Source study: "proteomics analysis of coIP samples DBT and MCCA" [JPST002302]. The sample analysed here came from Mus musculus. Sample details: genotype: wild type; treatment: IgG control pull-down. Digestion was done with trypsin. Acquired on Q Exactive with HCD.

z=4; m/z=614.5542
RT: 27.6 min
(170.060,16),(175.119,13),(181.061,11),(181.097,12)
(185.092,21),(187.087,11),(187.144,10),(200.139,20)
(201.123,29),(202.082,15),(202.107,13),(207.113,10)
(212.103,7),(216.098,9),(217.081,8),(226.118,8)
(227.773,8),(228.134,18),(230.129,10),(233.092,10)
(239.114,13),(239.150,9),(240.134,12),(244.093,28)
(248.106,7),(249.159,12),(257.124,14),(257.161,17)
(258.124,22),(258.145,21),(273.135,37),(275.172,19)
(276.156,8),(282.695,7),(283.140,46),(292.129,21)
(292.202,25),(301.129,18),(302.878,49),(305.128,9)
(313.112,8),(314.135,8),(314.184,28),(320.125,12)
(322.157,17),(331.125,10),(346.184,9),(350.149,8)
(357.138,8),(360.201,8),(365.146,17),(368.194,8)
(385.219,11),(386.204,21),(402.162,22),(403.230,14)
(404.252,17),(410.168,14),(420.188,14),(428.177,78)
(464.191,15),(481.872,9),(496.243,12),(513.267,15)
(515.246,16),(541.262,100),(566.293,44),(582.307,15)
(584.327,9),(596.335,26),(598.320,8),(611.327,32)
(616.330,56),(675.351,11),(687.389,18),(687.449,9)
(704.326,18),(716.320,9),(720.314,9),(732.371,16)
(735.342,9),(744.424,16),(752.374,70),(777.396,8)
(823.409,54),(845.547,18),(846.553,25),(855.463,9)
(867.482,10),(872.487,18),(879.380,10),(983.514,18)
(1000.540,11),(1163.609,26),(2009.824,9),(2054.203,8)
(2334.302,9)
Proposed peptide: ASQDISNYLNWYQQKPDGTVK, near certain
Modifications: none | Molecular formula: C109H163N29O36 | Calculated mass: 2454.1816 Da | Explained intensity: 16% | Residues the ladder does not order: A1-D4, S6-N7, P16-D17, G18-K21
Interpreted peaks: 402.162 [b4+] | 404.252 [y4+] | 515.246 [b5+] | 582.307 [y10++] | 598.320 [y6-H2O+] | 616.330 [y6+] | 675.351 [y11++] | 716.320 [b7+] | 732.371 [y12++] | 744.424 [y7+] | 855.463 [y8-NH3+] | 872.487 [y8+] | 879.380 [b8+] | 983.514 [y9-NH3+] | 1000.540 [y9+] | 1163.609 [y10+]